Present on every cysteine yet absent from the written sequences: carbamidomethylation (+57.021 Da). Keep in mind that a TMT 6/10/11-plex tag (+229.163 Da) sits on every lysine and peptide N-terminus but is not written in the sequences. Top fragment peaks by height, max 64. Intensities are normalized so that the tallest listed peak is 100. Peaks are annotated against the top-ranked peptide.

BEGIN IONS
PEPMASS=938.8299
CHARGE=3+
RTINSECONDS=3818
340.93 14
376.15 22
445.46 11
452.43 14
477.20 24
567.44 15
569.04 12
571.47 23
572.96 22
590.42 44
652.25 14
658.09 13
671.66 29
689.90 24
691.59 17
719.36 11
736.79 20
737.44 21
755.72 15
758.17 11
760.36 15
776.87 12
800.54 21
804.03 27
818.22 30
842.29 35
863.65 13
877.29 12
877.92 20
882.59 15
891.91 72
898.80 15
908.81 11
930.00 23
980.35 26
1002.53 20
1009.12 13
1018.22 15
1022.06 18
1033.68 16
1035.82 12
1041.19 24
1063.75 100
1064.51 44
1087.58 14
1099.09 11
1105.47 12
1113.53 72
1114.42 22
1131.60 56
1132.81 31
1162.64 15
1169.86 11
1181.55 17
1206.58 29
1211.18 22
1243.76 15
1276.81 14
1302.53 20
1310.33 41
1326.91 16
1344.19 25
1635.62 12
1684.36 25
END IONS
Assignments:
376.15  y1 +K
477.20  y2 +T
590.42  y3 +L
1033.68  y7
842.29  y12 2+
980.35  y14 2+ +FE
1243.76  y18 2+
571.47  b3 +VLE
1002.53  b6 +FHF
1131.60  b7 +E
818.22  b11 2+
891.91  b12 2+ +F
1063.75  b15 2+ +TNE
1169.86  b17 2+ +VL
800.54  y5-H2O
1162.64  y8-H2O
882.59  b12-H2O 2+
1211.18  b18-H2O 2+
736.79  y10 2+ or b10 2+
1113.53  b16 2+ or b7-H2O
Sequences that fit:
1. VLEFHFEPNEYFTNEVLTK 0.99
Modifications: only the fixed ones
Chemical formula: C127[13C]8H198N26[15N]2O37
Matched intensity: 45%
Bonds covered: 11 of 18
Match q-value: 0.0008
Protein: Nucleosome assembly protein 1-like 1 (NAP1L1, P55209)
Organism: Homo sapiens
Order not shown by the fragments: L2-E3, F4-H5, P8-Y11, T13-E15

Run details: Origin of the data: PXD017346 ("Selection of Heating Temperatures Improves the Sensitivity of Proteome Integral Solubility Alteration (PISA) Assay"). The sample is from Homo sapiens. Recorded for this sample: material: cell line lysate. The digesting enzyme was trypsin. Fragmentation: CID; instrument: Orbitrap Fusion. MS2 resolution: low (0.5 m/z tolerance).